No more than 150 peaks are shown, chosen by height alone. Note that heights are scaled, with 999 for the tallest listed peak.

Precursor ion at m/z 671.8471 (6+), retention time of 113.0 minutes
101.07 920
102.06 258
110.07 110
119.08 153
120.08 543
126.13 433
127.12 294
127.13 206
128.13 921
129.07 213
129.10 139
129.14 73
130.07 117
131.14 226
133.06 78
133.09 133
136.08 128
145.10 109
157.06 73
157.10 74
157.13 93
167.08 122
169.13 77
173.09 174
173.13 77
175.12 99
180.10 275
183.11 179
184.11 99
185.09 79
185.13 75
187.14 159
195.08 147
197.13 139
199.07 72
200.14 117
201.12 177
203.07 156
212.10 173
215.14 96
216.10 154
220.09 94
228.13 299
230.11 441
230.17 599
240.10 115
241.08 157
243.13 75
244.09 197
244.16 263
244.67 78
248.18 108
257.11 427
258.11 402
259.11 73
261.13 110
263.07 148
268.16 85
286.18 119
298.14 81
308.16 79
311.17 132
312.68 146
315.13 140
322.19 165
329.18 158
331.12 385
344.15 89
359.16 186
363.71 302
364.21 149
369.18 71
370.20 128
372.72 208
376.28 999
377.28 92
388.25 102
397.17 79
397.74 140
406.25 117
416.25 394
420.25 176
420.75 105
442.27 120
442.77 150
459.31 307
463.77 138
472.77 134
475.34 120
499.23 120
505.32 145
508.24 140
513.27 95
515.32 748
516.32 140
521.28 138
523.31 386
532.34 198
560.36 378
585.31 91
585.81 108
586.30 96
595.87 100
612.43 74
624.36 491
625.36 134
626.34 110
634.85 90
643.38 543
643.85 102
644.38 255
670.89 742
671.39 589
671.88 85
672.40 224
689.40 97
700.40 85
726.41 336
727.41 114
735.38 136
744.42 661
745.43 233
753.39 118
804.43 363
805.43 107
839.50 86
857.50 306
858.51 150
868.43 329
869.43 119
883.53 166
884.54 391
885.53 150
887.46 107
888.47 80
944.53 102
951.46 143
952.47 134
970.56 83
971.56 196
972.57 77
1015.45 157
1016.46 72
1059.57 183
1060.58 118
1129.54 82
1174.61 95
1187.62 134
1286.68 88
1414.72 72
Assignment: (tmt)-WVQTLSDQVQEGVLNTQVTQELTALM(ox)DETM(ox)K(tmt) (0.99)
Molecular formula: C167[13C]8H287N41[15N]2O60S2
Calculated mass: 4025.0379 Da
Precursor mass error: +0.3 ppm
Neutral mass: 4025.039 Da
Order not fixed by the main ion series: E11-L25
Labelled peaks: 376.28 y1, 523.31 y2, 624.36 y3, 312.68 y3 2+, 753.39 y4, 868.43 y5, 1015.45 y6, 508.24 y6 2+, 416.25 b1, 515.32 b2, 643.38 b3, 744.42 b4, 857.50 b5, 944.53 b6, 1059.57 b7, 1187.62 b8, 1286.68 b9, 1414.72 b10, 459.31 y2-CH4SO, 560.36 y3-CH4SO, 689.40 y4-CH4SO, 735.38 y4-H2O, 804.43 y5-CH4SO, 951.46 y6-CH4SO, 499.23 y6-H2O 2+, 626.34 b3-NH3, 726.41 b4-H2O, 839.50 b5-H2O, 388.25 a1, 268.16 LTA-H2O internal, 286.18 LTA internal, 311.17 VQT-H2O internal, 315.13 QEG internal, 329.18 VQT internal, 331.12 SDQ internal, 344.15 NTQ internal, 359.16 TQE internal, 101.07 Q immonium, 102.06 E immonium, 230.17 cleaved tag, 126.13 reporter ion, 127.12 reporter ion, 127.13 reporter ion, 128.13 reporter ion, 129.14 reporter ion, 131.14 reporter ion, 377.28 y1 isotope, 516.32 b2 isotope, 644.38 b3 isotope, 745.43 b4 isotope, 858.51 b5 isotope, 869.43 y5 isotope, 1016.46 y6 isotope

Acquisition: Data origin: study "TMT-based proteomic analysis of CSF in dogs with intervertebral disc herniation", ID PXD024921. Taxonomy: Canis lupus familiaris. The digesting enzyme was trypsin. Source instrument: Q Exactive Plus.